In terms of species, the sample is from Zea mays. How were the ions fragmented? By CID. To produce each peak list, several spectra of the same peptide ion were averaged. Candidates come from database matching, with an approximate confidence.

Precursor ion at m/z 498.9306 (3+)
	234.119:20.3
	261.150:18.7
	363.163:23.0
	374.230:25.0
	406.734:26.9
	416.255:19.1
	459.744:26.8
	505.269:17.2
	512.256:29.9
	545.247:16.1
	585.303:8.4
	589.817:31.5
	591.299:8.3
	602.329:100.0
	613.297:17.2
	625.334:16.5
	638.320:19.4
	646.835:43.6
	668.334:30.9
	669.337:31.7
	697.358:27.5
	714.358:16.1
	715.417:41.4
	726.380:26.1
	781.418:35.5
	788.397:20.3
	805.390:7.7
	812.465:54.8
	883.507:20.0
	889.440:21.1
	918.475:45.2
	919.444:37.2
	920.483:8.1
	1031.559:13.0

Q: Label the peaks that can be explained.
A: 261.150 = y2+ | 363.163 = int TNF | 374.230 = y3+ | 459.744 = y7++ | 505.269 = y4+ | 512.256 = int NFLH | 545.247 = int HLYM | 589.817 = y9++ | 638.320 = y10-NH3++ | 646.835 = y10++ | 668.334 = y5+ | 697.358 = y11++ | 714.358 = b6+ | 781.418 = y6+ | 918.475 = y7+ | 1031.559 = y8+

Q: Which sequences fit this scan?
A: TTNFLHLYMINK (prob. 99%)